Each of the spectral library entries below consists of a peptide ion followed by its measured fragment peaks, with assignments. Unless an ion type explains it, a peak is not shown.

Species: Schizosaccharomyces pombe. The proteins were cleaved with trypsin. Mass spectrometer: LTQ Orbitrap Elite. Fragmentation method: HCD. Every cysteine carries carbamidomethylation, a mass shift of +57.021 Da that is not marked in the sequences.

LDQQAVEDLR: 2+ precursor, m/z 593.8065
175.1187, 7 y1
201.1233, 13 a2
216.0976, 2 int. DQ-CO
229.1179, 22 b2
244.0929, 12 int. DQ
257.1245, 11 int. QQ
288.2025, 43 y2
300.1537, 2 int. AVE
328.1604, 2 int. QQA
329.1794, 3 a3
339.1671, 4 b3-H2O
351.6916, 2 y6++
357.1758, 25 b3
372.1516, 10 int. DQQ
403.2292, 14 y3
415.7218, 3 y7++
443.1884, 7 int. DQQA
467.2212, 3 b4-H2O
468.2038, 5 b4-NH3
470.7456, 36 y8-H2O++
471.2397, 14 y8-NH3++
479.7499, 18 y8++
485.2352, 12 b4
514.2590, 4 y4-H2O
528.2745, 2 a5
528.7487, 7 y9-NH3++
532.2719, 52 y4
537.2629, 3 y9++
539.2444, 7 b5-NH3
556.2726, 13 b5
584.7958, 3 precursor-H2O++
585.2949, 8 precursor-NH3++
631.3408, 57 y5
638.3142, 1 b6-NH3
655.3428, 5 b6
702.3774, 100 y6
812.4254, 4 y7-H2O
813.4076, 9 y7-NH3
830.4361, 63 y7
941.4636, 16 y8-NH3
958.4930, 22 y8
1056.4963, 5 y9-NH3
1073.5197, 24 y9
Posterior probability: 99%